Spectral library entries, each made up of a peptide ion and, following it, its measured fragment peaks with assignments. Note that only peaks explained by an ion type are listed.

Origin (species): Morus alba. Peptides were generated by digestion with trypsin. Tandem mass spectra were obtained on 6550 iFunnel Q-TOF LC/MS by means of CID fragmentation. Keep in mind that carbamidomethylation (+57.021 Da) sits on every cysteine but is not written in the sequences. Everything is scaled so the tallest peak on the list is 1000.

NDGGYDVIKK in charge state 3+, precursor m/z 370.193
440.254[1000] y8++
136.076[975] Imm-Y
88.038[744] Imm-D
129.100[738] y1-H2O+
411.741[516] y7++
301.699[468] y5++
86.095[392] Imm-L/I
202.081[377] a2+
364.189[351] parent-H2O+++
213.049[315] b2-NH3+
230.076[305] b2+
602.385[244] y5+
383.223[234] y6++
72.081[211] Imm-V
244.183[172] y4++
87.054[151] a1+
130.087[147] y1-NH3+
497.763[143] y9++
879.498[135] y8+
822.473[133] y7+
Confidence: confident

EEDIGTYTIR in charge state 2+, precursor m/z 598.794
710.385[1000] y6+
374.120[331] b3+
86.095[327] Imm-L/I
231.096[323] a2+
469.188[298] b4-H2O+
102.054[152] a1+
653.356[145] y5+
938.505[143] y8+
356.108[136] b3-H2O+
241.083[124] b2-H2O+
84.044[117] Imm-E-H2O
526.210[115] b5-H2O+
288.197[106] y2+
157.106[104] y1-H2O+
823.457[102] y7+
389.249[102] y3+
175.116[99] y1+
460.746[97] y8-H2O++
259.087[87] b2+
74.059[84] Imm-T
461.241[69] y8-NH3++
790.326[68] b7-H2O+
Confidence: confident

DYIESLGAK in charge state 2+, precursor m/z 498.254
604.331[1000] y6+
717.414[926] y7+
251.102[620] a2+
279.095[618] b2+
86.095[521] Imm-L/I
475.286[322] y5+
392.178[244] b3+
374.163[114] b3-H2O+
218.146[112] y2+
275.167[81] y3+
489.740[75] parent-NH3++
Confidence: confident

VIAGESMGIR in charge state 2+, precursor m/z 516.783
820.397[1000] y8+
213.159[877] b2+
185.164[864] a2+
86.096[608] Imm-L/I
749.359[241] y7+
563.291[172] y5+
933.475[136] y9+
175.115[97] y1+
507.769[96] parent-H2O++
72.079[89] Imm-V
185.129[68] IA internal
Confidence: confident